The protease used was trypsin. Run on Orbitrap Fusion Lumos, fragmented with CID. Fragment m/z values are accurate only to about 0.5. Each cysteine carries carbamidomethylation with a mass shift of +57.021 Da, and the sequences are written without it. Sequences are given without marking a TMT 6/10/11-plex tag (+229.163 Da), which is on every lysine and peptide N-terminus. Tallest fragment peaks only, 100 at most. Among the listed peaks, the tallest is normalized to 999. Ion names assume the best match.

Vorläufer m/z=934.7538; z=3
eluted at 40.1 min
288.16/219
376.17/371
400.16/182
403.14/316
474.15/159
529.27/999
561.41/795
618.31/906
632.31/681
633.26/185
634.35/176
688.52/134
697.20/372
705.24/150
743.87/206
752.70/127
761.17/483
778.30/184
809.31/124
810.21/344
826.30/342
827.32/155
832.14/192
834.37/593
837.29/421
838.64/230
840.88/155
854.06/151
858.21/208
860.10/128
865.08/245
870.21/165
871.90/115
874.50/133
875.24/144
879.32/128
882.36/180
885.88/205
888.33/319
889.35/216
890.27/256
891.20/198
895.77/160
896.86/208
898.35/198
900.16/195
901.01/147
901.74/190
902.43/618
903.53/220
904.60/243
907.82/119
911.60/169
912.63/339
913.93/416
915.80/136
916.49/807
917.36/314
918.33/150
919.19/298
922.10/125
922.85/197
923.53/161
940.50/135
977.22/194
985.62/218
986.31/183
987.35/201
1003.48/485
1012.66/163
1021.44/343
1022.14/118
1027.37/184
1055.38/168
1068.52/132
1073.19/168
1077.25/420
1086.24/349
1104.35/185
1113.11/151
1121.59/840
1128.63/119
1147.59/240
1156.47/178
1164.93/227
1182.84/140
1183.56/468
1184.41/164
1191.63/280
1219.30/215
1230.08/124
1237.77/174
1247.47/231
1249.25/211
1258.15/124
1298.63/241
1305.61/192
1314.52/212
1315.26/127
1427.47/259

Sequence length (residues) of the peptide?
It has 24 residues.

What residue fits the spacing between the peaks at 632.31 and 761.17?
Delta = 128.86; match: glutamate (E) (residue mass 129.04).

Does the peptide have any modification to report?
No modifications to list.

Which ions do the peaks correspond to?
288.16 y2 +LR, 403.14 y3 +D, 474.15 y4 +A, 561.41 y5 +S, 632.31 y6 +A, 761.17 y7 +E, 889.35 y9 +GA, 1003.48 y10 +N, 1247.47 y12 +DE, 688.52 y13^2 +Q, 752.70 y14^2 +E, 810.21 y15^2 +D, 874.50 y16^2 +Q, 1237.77 y23^2, 400.16 b2 +VA, 529.27 b3 +E, 826.30 b6 +PAE, 940.50 b7 +N, 1055.38 b8 +D, 1183.56 b9 +Q, 1298.63 b10 +D, 778.30 b12^2 +EQ, 1021.44 b17^2, 1086.24 b18^2 +E, 1121.59 b19^2 +A, 1164.93 b20^2 +S, 1258.15 b22^2 +AD, 1314.52 b23^2 +L, 1191.63 b21-H2O^2, 633.26 y6 isotope, 827.32 b6 isotope, 1184.41 b9 isotope

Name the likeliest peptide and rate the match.
VAEPAENDQDEQDENGAEASADLR
How sure: 0.99

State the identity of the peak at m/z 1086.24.
Peak m/z 1086.24 -> b18^2: the first 18 residues (VAEPAENDQDEQDENGAE), charge 2+.